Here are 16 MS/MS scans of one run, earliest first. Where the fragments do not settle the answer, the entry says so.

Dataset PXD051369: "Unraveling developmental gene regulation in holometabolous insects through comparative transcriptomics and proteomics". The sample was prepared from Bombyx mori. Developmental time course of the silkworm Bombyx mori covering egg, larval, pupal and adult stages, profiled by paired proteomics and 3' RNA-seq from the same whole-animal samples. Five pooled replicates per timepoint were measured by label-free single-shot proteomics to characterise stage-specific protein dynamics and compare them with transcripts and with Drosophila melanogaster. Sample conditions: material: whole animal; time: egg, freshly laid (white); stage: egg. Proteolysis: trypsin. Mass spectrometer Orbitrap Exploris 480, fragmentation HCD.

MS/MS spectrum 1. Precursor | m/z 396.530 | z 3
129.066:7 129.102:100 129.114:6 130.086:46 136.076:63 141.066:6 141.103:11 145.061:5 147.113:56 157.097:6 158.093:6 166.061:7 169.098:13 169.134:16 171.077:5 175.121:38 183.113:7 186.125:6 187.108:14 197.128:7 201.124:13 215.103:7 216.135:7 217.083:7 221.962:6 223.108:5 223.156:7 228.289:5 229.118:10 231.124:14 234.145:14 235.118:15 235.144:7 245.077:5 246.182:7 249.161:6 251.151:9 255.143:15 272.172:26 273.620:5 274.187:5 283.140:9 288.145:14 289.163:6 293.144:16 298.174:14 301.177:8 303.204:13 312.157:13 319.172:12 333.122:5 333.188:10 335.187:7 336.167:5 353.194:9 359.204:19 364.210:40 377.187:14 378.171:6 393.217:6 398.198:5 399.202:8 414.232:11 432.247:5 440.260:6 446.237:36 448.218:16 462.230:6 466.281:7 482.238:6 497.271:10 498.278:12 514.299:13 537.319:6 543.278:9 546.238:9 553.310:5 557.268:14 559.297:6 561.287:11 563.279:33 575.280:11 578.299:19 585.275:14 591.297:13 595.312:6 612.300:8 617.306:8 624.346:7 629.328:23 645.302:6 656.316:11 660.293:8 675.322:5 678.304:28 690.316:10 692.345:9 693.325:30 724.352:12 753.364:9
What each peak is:
y1: 175.121
y2: 272.172
y3: 359.204
y4: 446.237
y5: 575.280
y5(2+): 288.145
y6: 690.316
b4: 398.198
b5: 497.271
b6: 612.300
y1-NH3: 158.093
y2-NH3: 255.143
y5-H2O: 557.268
b3-H2O: 283.140
a2: 145.061
immonium R: 129.114
Top candidate: DGKPVDESSPR isolated at M+1 - 99%

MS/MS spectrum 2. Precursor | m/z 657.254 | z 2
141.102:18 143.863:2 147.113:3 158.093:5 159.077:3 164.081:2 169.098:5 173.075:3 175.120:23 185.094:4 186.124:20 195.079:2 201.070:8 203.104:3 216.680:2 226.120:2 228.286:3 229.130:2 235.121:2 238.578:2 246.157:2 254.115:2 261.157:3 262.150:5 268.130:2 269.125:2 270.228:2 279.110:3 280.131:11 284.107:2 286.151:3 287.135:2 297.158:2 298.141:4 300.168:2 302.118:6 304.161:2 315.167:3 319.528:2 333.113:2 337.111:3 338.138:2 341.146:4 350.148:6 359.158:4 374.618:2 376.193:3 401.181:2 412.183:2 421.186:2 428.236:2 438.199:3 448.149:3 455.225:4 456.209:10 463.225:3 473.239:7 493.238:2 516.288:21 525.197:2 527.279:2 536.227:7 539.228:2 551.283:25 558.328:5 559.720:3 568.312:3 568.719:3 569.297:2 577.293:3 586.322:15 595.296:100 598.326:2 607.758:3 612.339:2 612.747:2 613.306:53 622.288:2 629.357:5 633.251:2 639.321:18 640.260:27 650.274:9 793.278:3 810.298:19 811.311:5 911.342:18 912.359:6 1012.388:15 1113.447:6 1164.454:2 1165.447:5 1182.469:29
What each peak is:
y1: 175.120
y2: 262.150
y3: 376.193
y4: 536.227
y5: 650.274
y6: 810.298
y7: 911.342
y8: 1012.388
y9: 1113.447
y10: 1182.469
b2: 201.070
b3: 302.118
y1-NH3: 158.093
y5-NH3: 633.251
y6-NH3: 793.278
y10-H2O: 1164.454
y10-NH3: 1165.447
b3-H2O: 284.107
a2: 173.075
Top candidate: MS[Dehydrated]TTTC[Carbamidomethyl]NC[Carbamidomethyl]NSR - 90%

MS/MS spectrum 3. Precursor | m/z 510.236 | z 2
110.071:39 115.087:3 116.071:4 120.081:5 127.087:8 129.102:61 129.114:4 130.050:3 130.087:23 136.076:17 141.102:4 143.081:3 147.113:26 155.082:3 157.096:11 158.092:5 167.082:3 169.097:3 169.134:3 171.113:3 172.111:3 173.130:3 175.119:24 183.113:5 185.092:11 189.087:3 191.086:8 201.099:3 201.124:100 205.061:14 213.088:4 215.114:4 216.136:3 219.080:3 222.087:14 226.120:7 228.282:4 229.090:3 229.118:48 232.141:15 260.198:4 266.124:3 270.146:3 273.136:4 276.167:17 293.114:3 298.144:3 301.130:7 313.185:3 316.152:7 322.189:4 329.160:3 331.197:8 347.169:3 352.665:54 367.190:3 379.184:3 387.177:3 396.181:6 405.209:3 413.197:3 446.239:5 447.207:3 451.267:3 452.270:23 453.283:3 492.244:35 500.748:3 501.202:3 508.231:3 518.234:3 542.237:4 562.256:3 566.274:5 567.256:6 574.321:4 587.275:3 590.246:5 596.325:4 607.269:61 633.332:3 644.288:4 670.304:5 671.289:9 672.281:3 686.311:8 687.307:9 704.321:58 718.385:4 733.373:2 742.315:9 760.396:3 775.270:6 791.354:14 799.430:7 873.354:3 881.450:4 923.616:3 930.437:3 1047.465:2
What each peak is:
y1: 147.113
y5: 607.269
b2: 266.124
b3: 413.197
b4: 542.237
b5: 671.289
b6: 742.315
b7: 873.354
y1-H2O: 129.102
y1-NH3: 130.087
y5-NH3: 590.246
immonium H: 110.071
immonium F: 120.081
Top candidate: AH[Carbamidomethyl]FEEAMK - 35% or [Carbamidomethyl]-AHFEEAMK - 15%
Same sequence; the site is what is uncertain.

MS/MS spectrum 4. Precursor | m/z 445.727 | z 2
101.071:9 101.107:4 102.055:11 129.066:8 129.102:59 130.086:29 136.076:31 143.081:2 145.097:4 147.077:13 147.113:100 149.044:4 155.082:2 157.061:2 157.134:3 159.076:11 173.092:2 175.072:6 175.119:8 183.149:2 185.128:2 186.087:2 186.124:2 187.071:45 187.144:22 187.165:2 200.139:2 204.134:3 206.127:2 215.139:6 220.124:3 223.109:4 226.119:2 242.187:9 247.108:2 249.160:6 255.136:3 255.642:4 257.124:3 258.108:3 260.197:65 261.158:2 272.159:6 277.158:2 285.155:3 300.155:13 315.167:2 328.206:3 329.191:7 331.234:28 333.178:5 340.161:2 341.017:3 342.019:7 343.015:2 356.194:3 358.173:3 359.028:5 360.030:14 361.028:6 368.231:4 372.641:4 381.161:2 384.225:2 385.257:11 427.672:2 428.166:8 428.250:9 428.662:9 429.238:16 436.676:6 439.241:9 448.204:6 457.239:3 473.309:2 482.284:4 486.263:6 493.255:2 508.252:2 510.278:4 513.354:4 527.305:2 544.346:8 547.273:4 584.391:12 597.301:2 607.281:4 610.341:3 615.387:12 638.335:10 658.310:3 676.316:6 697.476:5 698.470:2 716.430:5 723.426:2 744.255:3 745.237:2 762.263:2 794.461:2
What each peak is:
y1: 147.113
y3: 333.178
y4: 448.204
y5: 547.273
y6: 676.316
b2: 215.139
y1-H2O: 129.102
y1-NH3: 130.086
y3-H2O: 315.167
y6-H2O: 658.310
a2: 187.144
immonium K: 101.107
immonium E: 102.055
Top candidate: TLEVN[Deamidated]GEK - 99%

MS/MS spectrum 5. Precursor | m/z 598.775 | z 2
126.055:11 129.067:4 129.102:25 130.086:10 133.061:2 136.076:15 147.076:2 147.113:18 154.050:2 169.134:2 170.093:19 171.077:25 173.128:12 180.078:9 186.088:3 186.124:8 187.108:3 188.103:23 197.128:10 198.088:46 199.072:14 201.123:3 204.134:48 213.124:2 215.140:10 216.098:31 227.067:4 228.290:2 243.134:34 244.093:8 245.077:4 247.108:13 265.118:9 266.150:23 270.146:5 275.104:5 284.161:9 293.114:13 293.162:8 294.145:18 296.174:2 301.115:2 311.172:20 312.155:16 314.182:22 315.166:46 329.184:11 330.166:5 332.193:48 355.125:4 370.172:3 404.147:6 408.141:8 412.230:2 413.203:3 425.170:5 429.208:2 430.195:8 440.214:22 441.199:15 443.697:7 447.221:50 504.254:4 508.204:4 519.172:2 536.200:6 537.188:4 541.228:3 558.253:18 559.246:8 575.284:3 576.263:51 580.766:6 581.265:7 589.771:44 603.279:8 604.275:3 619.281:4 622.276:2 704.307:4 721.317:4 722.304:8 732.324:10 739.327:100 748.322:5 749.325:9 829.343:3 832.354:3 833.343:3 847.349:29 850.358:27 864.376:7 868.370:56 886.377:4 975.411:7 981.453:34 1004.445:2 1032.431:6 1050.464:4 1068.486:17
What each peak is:
y1: 147.113
y2: 204.134
y3: 332.193
y4: 447.221
y5: 576.263
y6: 739.327
y7: 868.370
y8: 981.453
y9: 1068.486
b2: 216.098
b3: 329.184
y1-H2O: 129.102
y1-NH3: 130.086
y2-H2O: 186.124
y2-NH3: 187.108
y3-H2O: 314.182
y3-NH3: 315.166
y4-H2O: 429.208
y4-NH3: 430.195
y5-H2O: 558.253
y6-H2O: 721.317
y6-NH3: 722.304
y7-H2O: 850.358
b2-H2O: 198.088
b2-NH3: 199.072
b3-H2O: 311.172
b3-NH3: 312.155
b4-H2O: 440.214
b4-NH3: 441.199
b5-H2O: 603.279
b6-H2O: 732.324
b7-H2O: 847.349
b8-H2O: 975.411
b9-H2O: 1032.431
a2: 188.103
precursor-H2O(2+): 589.771
internal-SL-CO: 173.128
internal-QG: 186.088
internal-SL: 201.123
internal-LE-CO: 215.140
internal-EN[Deamidated]-H2O: 227.067
internal-LE: 243.134
internal-N[Deamidated]Q: 244.093
internal-EN[Deamidated]: 245.077
internal-EY-CO: 265.118
internal-EY-H2O: 275.104
internal-EY: 293.114
internal-N[Deamidated]QG: 301.115
internal-SLE: 330.166
internal-YEN[Deamidated]: 408.141
internal-YEN[Deamidated]Q: 536.200
internal-EYEN[Deamidated]: 537.188
immonium Y: 136.076
Top candidate: QSLEYEN[Deamidated]QGK - 99%

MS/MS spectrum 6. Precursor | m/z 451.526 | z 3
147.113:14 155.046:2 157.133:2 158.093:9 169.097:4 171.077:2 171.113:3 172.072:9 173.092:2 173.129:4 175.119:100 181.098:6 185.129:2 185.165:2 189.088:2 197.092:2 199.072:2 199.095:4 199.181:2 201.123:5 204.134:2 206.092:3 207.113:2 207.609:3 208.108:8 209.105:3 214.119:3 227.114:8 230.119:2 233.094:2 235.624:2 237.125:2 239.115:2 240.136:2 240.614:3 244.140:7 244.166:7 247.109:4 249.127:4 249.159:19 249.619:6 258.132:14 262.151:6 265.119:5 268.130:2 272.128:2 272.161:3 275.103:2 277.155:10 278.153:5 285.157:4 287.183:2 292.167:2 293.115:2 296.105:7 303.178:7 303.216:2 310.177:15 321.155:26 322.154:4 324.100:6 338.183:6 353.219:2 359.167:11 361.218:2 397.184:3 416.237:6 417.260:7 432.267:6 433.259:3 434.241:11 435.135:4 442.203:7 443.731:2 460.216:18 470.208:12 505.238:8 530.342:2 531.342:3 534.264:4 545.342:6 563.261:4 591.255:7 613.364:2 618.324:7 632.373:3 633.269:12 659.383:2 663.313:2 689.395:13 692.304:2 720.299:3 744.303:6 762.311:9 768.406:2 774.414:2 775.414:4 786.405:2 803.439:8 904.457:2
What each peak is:
y1: 147.113
y2: 310.177
y3: 470.208
y4: 633.269
y5: 762.311
b2: 244.140
b3: 359.167
b4: 460.216
b5: 591.255
b6: 720.299
y2-H2O: 292.167
y5-H2O: 744.303
b2-NH3: 227.114
b4-H2O: 442.203
a5: 563.261
a6: 692.304
Top candidate: SRN[Deamidated]TMEYC[Carbamidomethyl]YK - 99%

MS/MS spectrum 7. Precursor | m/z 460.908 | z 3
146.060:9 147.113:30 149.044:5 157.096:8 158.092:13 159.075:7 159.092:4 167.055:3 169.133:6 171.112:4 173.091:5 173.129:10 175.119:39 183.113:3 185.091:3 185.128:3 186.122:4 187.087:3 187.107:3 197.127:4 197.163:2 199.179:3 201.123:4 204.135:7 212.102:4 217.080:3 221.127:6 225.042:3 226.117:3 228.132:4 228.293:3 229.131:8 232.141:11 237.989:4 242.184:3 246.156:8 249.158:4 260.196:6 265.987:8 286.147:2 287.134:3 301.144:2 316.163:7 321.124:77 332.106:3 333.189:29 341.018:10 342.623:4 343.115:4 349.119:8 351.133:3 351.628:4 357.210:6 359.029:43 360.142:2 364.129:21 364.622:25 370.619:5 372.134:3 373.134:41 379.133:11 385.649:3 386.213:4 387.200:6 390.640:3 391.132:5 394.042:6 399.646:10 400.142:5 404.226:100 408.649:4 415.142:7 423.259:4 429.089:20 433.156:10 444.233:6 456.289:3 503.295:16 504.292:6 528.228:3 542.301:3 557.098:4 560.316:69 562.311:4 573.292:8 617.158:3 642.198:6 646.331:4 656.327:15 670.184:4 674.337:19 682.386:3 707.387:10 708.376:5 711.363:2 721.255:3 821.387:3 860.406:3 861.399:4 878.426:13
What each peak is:
y1: 175.119
y2: 246.156
y3: 333.189
y4: 404.226
y5: 503.295
y6: 560.316
y7: 707.387
b2: 242.184
b3: 357.210
b5: 573.292
b6: 674.337
b8: 878.426
y1-NH3: 158.092
y2-NH3: 229.131
y3-NH3: 316.163
y4-H2O: 386.213
y4-NH3: 387.200
y6-H2O: 542.301
b6-H2O: 656.327
b8-NH3: 861.399
internal-N[Deamidated]SET: 433.156
Top candidate: KLN[Deamidated]SETFGVASAR - 98%

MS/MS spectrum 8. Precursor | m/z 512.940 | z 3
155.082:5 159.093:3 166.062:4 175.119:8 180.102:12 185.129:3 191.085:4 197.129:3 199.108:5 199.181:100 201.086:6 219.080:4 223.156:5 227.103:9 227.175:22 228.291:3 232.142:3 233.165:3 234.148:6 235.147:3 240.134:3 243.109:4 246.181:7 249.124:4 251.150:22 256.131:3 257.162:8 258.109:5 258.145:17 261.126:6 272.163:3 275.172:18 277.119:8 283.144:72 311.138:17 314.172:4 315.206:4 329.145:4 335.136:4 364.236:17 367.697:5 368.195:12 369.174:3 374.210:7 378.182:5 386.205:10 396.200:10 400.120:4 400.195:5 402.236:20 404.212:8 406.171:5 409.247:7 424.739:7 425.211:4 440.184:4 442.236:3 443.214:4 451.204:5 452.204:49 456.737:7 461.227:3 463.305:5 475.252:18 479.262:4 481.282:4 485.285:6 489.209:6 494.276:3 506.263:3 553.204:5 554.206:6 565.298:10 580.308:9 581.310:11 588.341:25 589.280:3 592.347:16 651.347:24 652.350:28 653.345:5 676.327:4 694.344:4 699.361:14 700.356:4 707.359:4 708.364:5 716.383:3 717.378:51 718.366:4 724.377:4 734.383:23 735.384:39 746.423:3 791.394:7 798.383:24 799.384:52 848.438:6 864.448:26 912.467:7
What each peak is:
y2: 234.148
y4: 402.236
y5: 565.298
y6: 694.344
y7: 791.394
y7(2+): 396.200
b2: 251.150
b3: 364.236
b4: 463.305
b5: 592.347
b7: 746.423
b12(2+): 652.350
y6-H2O: 676.327
a2: 223.156
Top candidate: LHIVEPGPEYPASK - 90%

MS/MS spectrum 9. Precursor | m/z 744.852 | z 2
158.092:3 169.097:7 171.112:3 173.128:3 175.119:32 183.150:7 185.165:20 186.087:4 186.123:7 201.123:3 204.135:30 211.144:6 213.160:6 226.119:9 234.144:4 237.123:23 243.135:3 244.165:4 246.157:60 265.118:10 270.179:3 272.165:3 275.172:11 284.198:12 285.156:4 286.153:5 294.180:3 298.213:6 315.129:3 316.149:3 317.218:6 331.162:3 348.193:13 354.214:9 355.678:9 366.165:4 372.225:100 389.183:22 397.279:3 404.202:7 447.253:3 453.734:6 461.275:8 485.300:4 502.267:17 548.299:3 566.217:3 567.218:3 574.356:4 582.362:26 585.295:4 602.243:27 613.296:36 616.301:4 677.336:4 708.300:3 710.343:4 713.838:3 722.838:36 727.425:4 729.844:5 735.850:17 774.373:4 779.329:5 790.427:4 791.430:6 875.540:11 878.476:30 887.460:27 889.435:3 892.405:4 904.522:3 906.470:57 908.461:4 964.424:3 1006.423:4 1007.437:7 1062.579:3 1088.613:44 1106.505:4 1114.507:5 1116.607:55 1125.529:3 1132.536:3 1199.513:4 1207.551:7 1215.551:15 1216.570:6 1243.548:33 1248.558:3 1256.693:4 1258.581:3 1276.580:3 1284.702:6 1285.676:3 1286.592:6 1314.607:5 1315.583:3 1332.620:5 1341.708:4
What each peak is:
y1: 175.119
y2: 246.157
y6: 616.301
y8: 774.373
y9: 887.460
b2: 265.118
b3: 366.165
b5: 602.243
b11: 1114.507
b12: 1243.548
y1-NH3: 158.092
y10-NH3: 1007.437
y11-NH3: 1106.505
y12-NH3: 1207.551
a2: 237.123
a12: 1215.551
precursor-H2O(2+): 735.850
Top candidate: TYTVDIASPSGEAR and a sodium ion in place of a proton (+21.982 Da), position not fixed by the fragments - 90%

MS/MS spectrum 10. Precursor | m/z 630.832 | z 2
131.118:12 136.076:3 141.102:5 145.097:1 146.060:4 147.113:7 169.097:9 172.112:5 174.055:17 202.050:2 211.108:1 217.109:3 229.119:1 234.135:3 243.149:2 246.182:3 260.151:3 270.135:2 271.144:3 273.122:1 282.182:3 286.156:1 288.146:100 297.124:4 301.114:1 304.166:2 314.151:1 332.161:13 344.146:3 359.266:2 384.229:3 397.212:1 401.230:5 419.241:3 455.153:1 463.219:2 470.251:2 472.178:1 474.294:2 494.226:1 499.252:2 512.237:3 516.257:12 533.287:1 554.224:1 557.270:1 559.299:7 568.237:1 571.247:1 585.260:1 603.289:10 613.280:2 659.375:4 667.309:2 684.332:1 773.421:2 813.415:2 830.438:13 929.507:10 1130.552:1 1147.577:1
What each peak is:
y1: 147.113
y2: 246.182
y3: 359.266
y4: 474.294
y6: 659.375
y7: 773.421
y8: 830.438
y9: 929.507
y10: 1147.577
b2: 332.161
y8-NH3: 813.415
y10-NH3: 1130.552
b2-H2O: 314.151
a2: 304.166
internal-GQD: 301.114
Top candidate: LW[Dioxidation]VGNGQDIVK - 90%

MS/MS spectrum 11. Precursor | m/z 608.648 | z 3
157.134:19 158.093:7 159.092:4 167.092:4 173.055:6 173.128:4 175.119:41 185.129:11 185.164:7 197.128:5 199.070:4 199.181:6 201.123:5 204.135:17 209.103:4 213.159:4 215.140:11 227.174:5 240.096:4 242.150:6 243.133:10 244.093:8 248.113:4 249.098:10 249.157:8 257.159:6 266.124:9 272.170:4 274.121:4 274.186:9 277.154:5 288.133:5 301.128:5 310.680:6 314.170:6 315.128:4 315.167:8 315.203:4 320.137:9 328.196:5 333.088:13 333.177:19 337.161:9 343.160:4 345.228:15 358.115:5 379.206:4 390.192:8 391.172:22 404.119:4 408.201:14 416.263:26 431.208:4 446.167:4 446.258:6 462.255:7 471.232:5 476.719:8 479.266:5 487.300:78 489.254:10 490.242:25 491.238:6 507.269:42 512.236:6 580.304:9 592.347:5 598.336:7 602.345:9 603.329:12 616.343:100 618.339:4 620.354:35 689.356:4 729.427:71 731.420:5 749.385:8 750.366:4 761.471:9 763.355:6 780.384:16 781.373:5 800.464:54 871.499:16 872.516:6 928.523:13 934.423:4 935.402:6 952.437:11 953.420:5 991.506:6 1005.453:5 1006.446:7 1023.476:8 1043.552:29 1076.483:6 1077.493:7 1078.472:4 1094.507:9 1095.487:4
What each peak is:
y1: 175.119
y2: 274.186
y3: 345.228
y4: 416.263
y5: 487.300
y6: 616.343
y7: 729.427
y8: 800.464
y9: 871.499
y10: 928.523
y11: 1043.552
b2: 266.124
b3: 337.161
b4: 408.201
b5: 507.269
b6: 620.354
b6(2+): 310.680
b7: 780.384
b9: 952.437
b9(2+): 476.719
b10: 1023.476
b10(2+): 512.236
b11: 1094.507
y1-NH3: 158.093
y2-NH3: 257.159
y3-NH3: 328.196
y6-H2O: 598.336
b2-H2O: 248.113
b2-NH3: 249.098
b3-NH3: 320.137
b4-H2O: 390.192
b4-NH3: 391.172
b5-H2O: 489.254
b5-NH3: 490.242
b6-H2O: 602.345
b6-NH3: 603.329
b7-NH3: 763.355
b9-H2O: 934.423
b9-NH3: 935.402
b10-H2O: 1005.453
b10-NH3: 1006.446
internal-AL-CO: 157.134
internal-N[Deamidated]G: 173.055
internal-AL: 185.129
internal-VL-CO: 185.164
internal-HA: 209.103
internal-VL: 213.159
internal-LE-CO: 215.140
internal-AAV: 242.150
internal-LE: 243.133
internal-N[Deamidated]GA: 244.093
internal-LC[Carbamidomethyl]: 274.121
internal-ALE: 314.170
internal-C[Carbamidomethyl]N[Deamidated]G: 333.088
internal-EAAA: 343.160
Top candidate: QHAAVLC[Carbamidomethyl]N[Deamidated]GAALEAAAVR isolated at M+1 - 90%

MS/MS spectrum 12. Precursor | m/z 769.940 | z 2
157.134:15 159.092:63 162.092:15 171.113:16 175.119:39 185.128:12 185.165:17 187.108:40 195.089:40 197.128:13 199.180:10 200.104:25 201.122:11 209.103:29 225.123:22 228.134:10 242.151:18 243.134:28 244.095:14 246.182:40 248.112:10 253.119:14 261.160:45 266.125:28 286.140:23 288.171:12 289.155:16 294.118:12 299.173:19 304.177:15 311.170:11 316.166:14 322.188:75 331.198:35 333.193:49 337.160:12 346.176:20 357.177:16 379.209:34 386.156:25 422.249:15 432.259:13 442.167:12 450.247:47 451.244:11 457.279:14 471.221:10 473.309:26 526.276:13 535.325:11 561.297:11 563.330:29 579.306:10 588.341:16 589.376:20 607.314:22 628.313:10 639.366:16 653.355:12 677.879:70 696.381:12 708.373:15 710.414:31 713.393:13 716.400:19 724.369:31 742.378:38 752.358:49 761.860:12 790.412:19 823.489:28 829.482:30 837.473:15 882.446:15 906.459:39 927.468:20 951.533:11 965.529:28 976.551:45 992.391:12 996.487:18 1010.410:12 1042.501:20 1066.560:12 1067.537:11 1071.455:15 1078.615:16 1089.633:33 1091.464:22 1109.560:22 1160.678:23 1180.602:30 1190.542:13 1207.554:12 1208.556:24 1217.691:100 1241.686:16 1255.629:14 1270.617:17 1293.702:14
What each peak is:
y2: 246.182
y4: 473.309
y5: 588.341
y6: 716.400
y7: 829.482
y8: 976.551
y9: 1089.633
y10: 1160.678
y11: 1217.691
y12(2+): 677.879
y13(2+): 713.393
b2: 185.128
b3: 322.188
b4: 379.209
b5: 450.247
b6: 563.330
b8: 823.489
b9: 951.533
b10: 1066.560
b11: 1180.602
b12: 1293.702
b3-H2O: 304.177
a2: 157.134
a5: 422.249
internal-GAL: 242.151
internal-AHG: 266.125
internal-AHGA: 337.160
internal-LQD: 357.177
internal-LQDN: 471.221
Top candidate: IAHGALFLQDNLVK - 99%

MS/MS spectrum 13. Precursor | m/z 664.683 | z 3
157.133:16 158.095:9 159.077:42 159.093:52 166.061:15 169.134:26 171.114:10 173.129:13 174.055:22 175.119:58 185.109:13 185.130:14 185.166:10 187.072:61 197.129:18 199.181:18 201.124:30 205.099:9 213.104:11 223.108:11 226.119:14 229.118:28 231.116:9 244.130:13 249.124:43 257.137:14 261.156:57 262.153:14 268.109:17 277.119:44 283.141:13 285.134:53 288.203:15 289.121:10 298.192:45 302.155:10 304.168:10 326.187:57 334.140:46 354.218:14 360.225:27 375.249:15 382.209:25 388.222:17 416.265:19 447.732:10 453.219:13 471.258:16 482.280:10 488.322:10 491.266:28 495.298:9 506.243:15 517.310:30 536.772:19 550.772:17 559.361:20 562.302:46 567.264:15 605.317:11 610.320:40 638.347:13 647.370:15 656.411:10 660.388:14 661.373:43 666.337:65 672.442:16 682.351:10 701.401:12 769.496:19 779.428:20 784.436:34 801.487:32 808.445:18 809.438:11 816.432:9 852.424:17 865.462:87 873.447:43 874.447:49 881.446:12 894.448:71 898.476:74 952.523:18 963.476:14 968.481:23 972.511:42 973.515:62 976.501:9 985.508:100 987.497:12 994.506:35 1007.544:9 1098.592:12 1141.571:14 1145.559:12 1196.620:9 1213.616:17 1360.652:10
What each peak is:
y1: 175.119
y2: 288.203
y3: 416.265
y4: 517.310
y7: 784.436
y8: 898.476
y9: 985.508
y10: 1098.592
y11: 1213.616
b2: 285.134
b4: 453.219
b6: 567.264
b7: 666.337
b8: 779.428
b9: 894.448
b9(2+): 447.732
b10: 1007.544
y1-NH3: 158.095
y8-NH3: 881.446
y9-NH3: 968.481
a2: 257.137
internal-PAG: 226.119
internal-PAGG: 283.141
internal-PAGGV: 382.209
Top candidate: FHPAGGVLDLSNN[Ammonia-loss]GLTQLR - 60% or FHPAGGVLDLSN[Ammonia-loss]NGLTQLR - 15%
Same sequence; the site is what is uncertain.

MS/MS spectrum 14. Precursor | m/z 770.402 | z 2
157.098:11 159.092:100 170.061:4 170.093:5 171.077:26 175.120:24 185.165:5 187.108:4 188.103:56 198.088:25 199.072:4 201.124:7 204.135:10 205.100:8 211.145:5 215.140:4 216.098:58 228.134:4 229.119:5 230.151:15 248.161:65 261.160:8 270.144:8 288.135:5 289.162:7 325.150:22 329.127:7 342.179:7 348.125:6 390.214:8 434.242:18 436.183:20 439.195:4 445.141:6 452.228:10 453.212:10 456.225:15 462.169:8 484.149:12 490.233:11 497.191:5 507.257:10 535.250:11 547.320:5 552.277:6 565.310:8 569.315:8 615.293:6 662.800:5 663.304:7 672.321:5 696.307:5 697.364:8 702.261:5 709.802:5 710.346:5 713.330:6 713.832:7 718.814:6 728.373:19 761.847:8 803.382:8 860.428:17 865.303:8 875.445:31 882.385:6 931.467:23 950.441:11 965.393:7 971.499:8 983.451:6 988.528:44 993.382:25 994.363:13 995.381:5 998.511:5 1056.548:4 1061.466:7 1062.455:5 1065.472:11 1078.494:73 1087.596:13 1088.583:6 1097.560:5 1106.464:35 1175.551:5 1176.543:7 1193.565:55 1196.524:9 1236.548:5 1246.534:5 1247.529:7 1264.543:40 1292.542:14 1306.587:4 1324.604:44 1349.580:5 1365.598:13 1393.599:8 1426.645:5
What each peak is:
y1: 175.120
y2: 289.162
y3: 452.228
y4: 565.310
y5: 728.373
y6: 875.445
y7: 988.528
y8: 1087.596
b3: 325.150
b4: 453.212
b5: 552.277
b9: 1088.583
y7-NH3: 971.499
b4-NH3: 436.183
b5-NH3: 535.250
Top candidate: LD[Dehydrated]NQVLFYIYNR - 70%

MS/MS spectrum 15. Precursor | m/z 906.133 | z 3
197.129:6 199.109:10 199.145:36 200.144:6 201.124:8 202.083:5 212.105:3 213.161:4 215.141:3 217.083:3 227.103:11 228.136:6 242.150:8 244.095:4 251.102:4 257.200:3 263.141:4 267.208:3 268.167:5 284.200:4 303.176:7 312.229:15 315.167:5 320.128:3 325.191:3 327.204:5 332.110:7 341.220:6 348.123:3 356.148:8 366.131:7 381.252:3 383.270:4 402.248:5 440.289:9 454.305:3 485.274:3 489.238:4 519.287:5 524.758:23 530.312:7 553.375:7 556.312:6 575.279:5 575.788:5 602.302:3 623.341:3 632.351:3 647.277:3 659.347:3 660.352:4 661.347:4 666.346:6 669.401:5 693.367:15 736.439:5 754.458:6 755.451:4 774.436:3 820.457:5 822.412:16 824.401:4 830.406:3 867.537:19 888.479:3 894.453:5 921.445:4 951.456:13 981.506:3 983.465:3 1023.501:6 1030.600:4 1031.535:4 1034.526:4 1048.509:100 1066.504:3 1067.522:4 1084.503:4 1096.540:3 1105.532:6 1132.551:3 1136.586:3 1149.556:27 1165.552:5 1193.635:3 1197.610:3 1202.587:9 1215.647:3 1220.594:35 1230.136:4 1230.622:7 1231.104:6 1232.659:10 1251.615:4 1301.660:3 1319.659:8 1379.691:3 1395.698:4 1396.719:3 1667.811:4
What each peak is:
y2: 303.176
y3: 402.248
y4: 530.312
y5: 693.367
y6: 822.412
y7: 951.456
y8: 1048.509
y8(2+): 524.758
y9: 1149.556
y9(2+): 575.279
y10: 1220.594
y11: 1319.659
b2: 199.145
b3: 312.229
b4: 383.270
b5: 440.289
b6: 553.375
b8: 754.458
b9: 867.537
b10: 1030.600
b12: 1232.659
b13: 1395.698
y10-H2O: 1202.587
y11-H2O: 1301.660
b8-H2O: 736.439
b12-NH3: 1215.647
internal-TP: 199.109
internal-LS: 201.124
internal-SN: 202.083
internal-VI: 213.161
internal-PE: 227.103
internal-NI: 228.136
internal-IAG: 242.150
internal-YS: 251.102
internal-YV: 263.141
internal-VIA: 284.200
internal-LSN: 315.167
internal-VIAG: 341.220
internal-YSD-H2O: 348.123
internal-PEE: 356.148
internal-YSD: 366.131
Top candidate: VVIAGLSNIYSDYVATPEEYQVQR isolated at M+2 - 99%

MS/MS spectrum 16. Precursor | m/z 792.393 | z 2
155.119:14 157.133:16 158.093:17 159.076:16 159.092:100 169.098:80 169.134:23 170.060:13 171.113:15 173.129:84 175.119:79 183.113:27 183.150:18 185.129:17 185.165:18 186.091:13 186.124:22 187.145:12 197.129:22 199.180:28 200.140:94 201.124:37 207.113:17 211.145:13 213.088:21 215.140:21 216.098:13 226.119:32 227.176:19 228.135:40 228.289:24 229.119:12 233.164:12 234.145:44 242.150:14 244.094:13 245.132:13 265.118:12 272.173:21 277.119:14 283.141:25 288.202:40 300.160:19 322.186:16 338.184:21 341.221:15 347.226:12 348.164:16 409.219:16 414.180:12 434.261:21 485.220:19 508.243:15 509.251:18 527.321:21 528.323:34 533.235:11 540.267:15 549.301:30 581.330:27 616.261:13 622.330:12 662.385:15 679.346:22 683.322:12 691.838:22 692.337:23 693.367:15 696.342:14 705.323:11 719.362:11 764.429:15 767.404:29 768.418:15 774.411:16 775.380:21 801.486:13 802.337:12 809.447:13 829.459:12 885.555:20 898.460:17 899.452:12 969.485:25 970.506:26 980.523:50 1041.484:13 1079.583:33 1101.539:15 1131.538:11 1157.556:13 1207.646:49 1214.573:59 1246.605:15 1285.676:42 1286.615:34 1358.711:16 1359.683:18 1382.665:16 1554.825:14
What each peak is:
y2: 234.145
y3: 347.226
y4: 434.261
y5: 581.330
y6: 767.404
y7: 898.460
y8: 969.485
y10: 1157.556
y11: 1214.573
y13: 1382.665
y13(2+): 691.838
b2: 201.124
y13-NH3(2+): 683.322
b2-H2O: 183.113
a2: 173.129
internal-PAG: 226.119
internal-PAGG: 283.141
internal-PAGGM: 414.180
internal-PAGGMA: 485.220
immonium W: 159.092
y13(2+)+i: 692.337
Top candidate: SIPAGGMAMWFSLSK isolated at M+1 - 99%